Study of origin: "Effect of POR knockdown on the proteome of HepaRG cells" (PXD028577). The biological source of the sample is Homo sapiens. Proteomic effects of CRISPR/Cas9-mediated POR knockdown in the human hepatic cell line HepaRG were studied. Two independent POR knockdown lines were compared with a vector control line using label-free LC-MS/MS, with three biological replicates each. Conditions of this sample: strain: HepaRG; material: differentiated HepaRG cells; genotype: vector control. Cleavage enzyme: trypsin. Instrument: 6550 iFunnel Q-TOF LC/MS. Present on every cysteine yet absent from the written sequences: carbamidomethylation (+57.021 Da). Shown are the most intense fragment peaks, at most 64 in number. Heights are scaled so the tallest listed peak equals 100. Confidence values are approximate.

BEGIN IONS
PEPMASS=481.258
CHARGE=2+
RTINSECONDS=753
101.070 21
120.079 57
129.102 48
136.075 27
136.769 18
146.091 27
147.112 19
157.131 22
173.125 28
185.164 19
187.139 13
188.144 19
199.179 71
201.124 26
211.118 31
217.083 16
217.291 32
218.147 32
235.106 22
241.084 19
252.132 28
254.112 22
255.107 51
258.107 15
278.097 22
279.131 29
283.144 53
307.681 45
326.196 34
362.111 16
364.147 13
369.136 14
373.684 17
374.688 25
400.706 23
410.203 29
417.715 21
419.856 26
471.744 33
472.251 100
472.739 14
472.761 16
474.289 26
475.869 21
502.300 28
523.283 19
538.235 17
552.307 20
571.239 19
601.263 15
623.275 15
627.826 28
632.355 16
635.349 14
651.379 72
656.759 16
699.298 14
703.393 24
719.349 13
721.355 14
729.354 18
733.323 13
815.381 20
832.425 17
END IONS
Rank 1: FYVYNKK
ID confidence: 80%
Alternatives: none found
Measured neutral mass: 960.501 Da
Peak identities:
m/z 120.079: immonium F
m/z 129.102: y1-H2O
m/z 136.075: immonium Y
m/z 147.112: y1
m/z 283.144: a2
m/z 326.196: y5++
m/z 410.203: b3
m/z 472.251: parent-H2O++
m/z 472.739: parent-NH3++
m/z 552.307: y4
m/z 651.379: y5